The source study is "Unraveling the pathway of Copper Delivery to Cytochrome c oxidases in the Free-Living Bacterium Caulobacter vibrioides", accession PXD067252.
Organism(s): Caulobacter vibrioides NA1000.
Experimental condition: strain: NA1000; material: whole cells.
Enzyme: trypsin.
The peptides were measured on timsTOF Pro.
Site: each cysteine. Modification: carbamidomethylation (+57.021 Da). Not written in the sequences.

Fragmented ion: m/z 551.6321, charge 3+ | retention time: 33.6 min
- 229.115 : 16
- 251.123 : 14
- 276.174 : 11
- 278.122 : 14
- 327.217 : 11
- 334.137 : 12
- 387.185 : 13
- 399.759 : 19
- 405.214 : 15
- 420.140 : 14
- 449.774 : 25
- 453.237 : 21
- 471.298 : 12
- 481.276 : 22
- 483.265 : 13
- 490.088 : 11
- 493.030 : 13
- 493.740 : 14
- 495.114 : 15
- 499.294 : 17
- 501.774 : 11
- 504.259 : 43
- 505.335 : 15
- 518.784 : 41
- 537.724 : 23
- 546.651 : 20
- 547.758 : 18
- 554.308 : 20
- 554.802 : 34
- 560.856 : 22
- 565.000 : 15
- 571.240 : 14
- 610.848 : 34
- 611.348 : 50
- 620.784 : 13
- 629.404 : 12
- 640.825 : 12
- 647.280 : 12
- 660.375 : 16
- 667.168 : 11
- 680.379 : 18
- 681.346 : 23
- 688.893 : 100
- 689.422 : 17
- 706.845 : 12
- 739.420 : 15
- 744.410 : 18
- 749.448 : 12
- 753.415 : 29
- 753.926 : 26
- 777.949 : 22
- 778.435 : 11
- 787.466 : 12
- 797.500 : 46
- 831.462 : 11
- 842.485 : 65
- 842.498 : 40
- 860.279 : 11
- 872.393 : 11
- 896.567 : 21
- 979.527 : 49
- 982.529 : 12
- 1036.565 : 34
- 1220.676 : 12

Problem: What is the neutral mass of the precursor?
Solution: 1651.874 Da, found by subtracting 1.00728 from the m/z and multiplying the difference by 3.

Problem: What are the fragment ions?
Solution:
842.485	y8
979.527	y9 +H
1036.565	y10 +G
518.784	y10^2+
554.308	y11^2+ +A
1220.676	y12 +L
610.848	y12^2+
660.375	y13^2+ +V
688.893	y14^2+ +G
753.415	y15^2+ +E
334.137	b3 +FEG
640.825	b13^2+
680.379	y14-17^2+
744.410	y15-18^2+
681.346	b14-18^2+
611.348	y12^2+ M+1

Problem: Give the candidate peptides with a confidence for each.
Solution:
1) FEGVLAGHGLNNAVVR 99%

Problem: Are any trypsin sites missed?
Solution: Zero missed sites.

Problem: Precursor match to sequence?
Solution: The calculated m/z is 551.6338, so the error is -3.0 ppm.

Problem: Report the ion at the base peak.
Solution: The annotation at m/z 688.893 is y14^2+, which stands for the last 14 residues (GVLAGHGLNNAVVR), charge 2+.

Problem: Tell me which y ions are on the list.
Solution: y8, y9, y10, y11, y12, y13, y14 and y15.